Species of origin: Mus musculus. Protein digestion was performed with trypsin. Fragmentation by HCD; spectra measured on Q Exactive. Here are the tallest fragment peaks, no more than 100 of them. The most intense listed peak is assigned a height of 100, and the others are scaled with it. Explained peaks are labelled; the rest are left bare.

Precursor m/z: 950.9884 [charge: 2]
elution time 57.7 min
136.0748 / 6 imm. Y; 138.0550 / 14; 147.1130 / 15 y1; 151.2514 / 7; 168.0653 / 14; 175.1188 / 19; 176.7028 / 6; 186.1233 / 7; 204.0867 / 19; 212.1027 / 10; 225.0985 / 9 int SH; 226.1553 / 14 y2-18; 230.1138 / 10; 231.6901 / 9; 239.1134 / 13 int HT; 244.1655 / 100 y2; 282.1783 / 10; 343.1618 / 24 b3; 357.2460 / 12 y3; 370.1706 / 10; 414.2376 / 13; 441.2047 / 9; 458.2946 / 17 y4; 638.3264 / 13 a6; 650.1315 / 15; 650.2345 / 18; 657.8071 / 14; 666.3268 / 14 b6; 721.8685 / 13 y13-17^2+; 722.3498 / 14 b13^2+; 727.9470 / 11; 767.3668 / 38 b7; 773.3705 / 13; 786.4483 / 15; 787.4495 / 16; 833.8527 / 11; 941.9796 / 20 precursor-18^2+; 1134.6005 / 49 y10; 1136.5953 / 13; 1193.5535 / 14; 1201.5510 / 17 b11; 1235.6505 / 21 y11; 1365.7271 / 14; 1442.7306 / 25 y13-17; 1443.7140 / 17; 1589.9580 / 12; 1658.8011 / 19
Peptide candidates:
1. LDNVSHTPSSYIETLPK (near certain)
Monoisotopic mass: 1899.9578 Da; Intensity explained: 55%; Bonds covered: 8 of 16; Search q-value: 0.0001; Neutral mass: 1899.962 Da